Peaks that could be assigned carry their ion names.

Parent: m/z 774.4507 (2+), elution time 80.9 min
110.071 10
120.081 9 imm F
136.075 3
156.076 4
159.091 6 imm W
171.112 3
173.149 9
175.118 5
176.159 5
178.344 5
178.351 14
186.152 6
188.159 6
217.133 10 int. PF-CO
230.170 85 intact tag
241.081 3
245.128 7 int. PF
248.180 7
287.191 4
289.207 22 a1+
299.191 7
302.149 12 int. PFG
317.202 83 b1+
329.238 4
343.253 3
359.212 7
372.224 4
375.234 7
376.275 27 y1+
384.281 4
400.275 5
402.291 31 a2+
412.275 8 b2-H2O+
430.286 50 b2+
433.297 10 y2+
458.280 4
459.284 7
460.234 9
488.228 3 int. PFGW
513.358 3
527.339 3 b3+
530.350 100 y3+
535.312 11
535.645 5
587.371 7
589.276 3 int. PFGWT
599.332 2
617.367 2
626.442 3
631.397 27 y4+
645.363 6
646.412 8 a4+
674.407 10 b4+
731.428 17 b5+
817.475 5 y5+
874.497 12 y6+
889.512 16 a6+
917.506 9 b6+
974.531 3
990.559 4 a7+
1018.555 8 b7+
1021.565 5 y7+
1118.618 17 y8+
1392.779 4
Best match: (+229.16)-SLPFGWTPGK(+229.16)
Estimated confidence: 0.99
Elemental formula: C69[13C]8H116N14[15N]2O17 | Theoretical neutral mass: 1546.8913 Da | Error: -2.9 ppm | Intensity explained: 76% | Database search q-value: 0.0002

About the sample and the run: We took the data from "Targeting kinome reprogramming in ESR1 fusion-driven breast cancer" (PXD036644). The study's record names Homo sapiens and Mus musculus. Experimental condition: material: patient-derived xenograft tumor; clinical group: ER-positive breast cancer; fraction: 05. Proteolysis: trypsin. MS/MS on LTQ Orbitrap, fragmentation by HCD.